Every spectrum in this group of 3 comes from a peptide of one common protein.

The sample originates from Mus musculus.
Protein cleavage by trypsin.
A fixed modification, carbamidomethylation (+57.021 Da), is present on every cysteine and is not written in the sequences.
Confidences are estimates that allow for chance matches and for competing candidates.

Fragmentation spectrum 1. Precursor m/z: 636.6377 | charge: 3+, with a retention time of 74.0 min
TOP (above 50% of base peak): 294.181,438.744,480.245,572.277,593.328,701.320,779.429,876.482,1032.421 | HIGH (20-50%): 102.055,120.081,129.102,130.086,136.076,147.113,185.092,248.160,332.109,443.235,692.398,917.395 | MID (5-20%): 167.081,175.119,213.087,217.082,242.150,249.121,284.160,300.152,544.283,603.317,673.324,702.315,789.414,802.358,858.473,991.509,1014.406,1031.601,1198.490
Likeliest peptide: GRTQEETDDPSVIGEFK (0.99)
Assigned peaks: 102.055 (Imm-E); 120.081 (Imm-F); 129.102 (y_1-H2O); 130.086 (y_1-NH3); 147.113 (y_1); 167.081 (internal PS-H2O); 185.092 (internal PS); 213.087 (internal DP); 217.082 (internal TD); 284.160 (internal PSV); 294.181 (y_2); 300.152 (internal IGE); 332.109 (internal TDD); 438.744 (y_8++); 443.235 (b_4); 480.245 (y_4); 544.283 (a_5); 572.277 (b_5); 593.328 (y_5); 673.324 (a_6); 692.398 (y_6); 701.320 (b_6); 779.429 (y_7); 858.473 (y_8-H2O); 876.482 (y_8); 917.395 (b_8); 991.509 (y_9); 1014.406 (b_9-H2O); 1032.421 (b_9); 1198.490 (b_11-H2O)

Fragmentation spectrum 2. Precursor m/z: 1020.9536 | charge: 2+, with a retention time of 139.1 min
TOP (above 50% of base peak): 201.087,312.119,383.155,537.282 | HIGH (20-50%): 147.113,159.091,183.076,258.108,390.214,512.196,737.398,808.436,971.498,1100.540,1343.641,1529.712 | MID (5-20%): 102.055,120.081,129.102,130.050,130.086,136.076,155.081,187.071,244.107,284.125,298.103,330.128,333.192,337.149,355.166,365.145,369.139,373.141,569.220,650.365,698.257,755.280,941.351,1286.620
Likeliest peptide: [-17.0265]-QAEAEGEGWEYASLFGWK (0.99)
Assigned peaks: 102.055 (Imm-E); 120.081 (Imm-F); 129.102 (y_1-H2O); 130.086 (y_1-NH3); 136.076 (Imm-Y); 147.113 (y_1); 155.081 (a_2); 159.091 (Imm-W); 183.076 (b_2); 187.071 (internal EG); 201.087 (internal AE); 244.107 (internal GW); 258.108 (internal AEG); 284.125 (a_3); 312.119 (b_3); 330.128 (internal EAE); 333.192 (y_2); 365.145 (b_4-H2O); 383.155 (b_4); 390.214 (y_3); 512.196 (b_5); 537.282 (y_4); 569.220 (b_6); 650.365 (y_5); 698.257 (b_7); 737.398 (y_6); 755.280 (b_8); 808.436 (y_7); 971.498 (y_8); 1100.540 (y_9); 1286.620 (y_10); 1343.641 (y_11); 1529.712 (y_13)

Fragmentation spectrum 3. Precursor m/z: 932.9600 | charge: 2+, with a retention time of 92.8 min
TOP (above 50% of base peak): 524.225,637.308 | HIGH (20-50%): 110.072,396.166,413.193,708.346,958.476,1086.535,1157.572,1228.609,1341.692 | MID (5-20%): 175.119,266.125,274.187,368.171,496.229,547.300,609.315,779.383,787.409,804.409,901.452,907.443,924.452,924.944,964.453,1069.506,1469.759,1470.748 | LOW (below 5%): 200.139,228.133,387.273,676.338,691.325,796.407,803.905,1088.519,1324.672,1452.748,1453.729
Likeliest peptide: [-17.0265]-QFHQLAAQGPQECLVR (0.99)
Assigned peaks: 110.072 (Imm-H); 175.119 (y_1); 266.125 (internal HQ); 274.187 (y_2); 368.171 (a_3); 387.273 (y_3); 396.166 (b_3); 413.193 (internal FHQ); 496.229 (a_4); 524.225 (b_4); 547.300 (y_4); 609.315 (a_5); 637.308 (b_5); 676.338 (y_5); 691.325 (b_6-NH3); 708.346 (b_6); 779.383 (b_7); 803.905 (y_14++); 804.409 (y_6); 901.452 (y_7); 907.443 (b_8); 924.452 (prec-NH3++); 958.476 (y_8); 1069.506 (y_9-NH3); 1086.535 (y_9); 1157.572 (y_10); 1228.609 (y_11); 1324.672 (y_12-NH3); 1341.692 (y_12); 1469.759 (y_13)

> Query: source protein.
Dysferlin (Dysf, Q9ESD7).